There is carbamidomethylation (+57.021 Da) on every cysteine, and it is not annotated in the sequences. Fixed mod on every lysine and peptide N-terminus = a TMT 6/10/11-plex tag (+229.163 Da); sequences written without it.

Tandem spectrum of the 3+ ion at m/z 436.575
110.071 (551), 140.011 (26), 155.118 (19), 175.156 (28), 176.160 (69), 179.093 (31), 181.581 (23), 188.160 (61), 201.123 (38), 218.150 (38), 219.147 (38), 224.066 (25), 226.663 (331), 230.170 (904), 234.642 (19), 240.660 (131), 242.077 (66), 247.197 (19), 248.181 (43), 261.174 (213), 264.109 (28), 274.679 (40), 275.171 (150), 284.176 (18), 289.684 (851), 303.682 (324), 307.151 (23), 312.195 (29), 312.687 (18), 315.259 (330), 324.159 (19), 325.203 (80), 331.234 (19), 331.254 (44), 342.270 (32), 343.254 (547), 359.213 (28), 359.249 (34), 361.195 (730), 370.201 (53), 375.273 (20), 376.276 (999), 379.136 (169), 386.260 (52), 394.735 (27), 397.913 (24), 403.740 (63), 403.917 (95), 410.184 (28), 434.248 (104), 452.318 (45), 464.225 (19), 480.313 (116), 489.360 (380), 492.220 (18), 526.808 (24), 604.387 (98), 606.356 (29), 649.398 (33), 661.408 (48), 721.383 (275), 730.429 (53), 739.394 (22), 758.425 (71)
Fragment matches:
- y1, 376.276
- y2, 489.360
- y3, 604.387
- y4, 661.408
- b1, 343.254
- b2, 480.313
- b2++, 240.660
- b3++, 324.159
- b5++, 410.184
- y1-NH3, 359.249
- y5-H3PO4, 730.429
- y6-H3PO4++, 434.248
- b3-H3PO4++, 275.171
- b4-H3PO4, 606.356
- b4-H3PO4++, 303.682
- b5-H3PO4, 721.383
- b5-H3PO4++, 361.195
- a1, 315.259
- a2, 452.318
- parent-H3PO4+++, 403.917
- imm. H, 110.071
- tag ion, 230.170
Candidates:
1. IHS(+79.97)GDIK, probability 0.99
Elemental formula: C49[13C]8H97N12[15N]2O18P | Share of listed intensity explained: 67% | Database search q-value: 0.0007 | Protein match: Multidrug resistance-associated protein 2 (PF3D7_1229100, Q8I5C7) | Residues: 1247-1253 | Species: Plasmodium falciparum | Order not shown by the fragments: none

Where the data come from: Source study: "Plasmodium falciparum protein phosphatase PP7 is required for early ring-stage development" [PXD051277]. Species of origin: Plasmodium falciparum 3D7. The study examines the role of the calcium-dependent phosphatase PP7 in asexual blood-stage Plasmodium falciparum using a rapamycin-inducible DiCre gene disruption line. Schizonts from vehicle (DMSO) and rapamycin-treated PP7-HA:loxP parasites (five replicates each) were pooled into one TMT10plex set for phosphoproteomics, so each run mixes both conditions. Saponin-lysed schizont pellets, urea lysis, LysC/trypsin digestion, TMT10plex labelling and pooling, SMOAC (TiO2 then Fe-NTA) phosphopeptide enrichment, basic reversed-phase fractionation; Orbitrap Eclipse with HCD MS2 or SPS-MS3 acquisition. The sample: strain: 3D7 DiCre PP7-HA:loxP; material: schizonts (saponin-lysed parasite pellet); medium: RPMI 1640 with Albumax II in human erythrocytes; extract: SMOAC phosphopeptide enrichment, basic reversed-phase fractionation; tmt channels: vehicle (DMSO) vs rapamycin-induced PP7 disruption, 5 each; fraction: fraction 4. The digest was prepared with trypsin. Fragment spectra were generated by HCD and measured on Orbitrap Eclipse.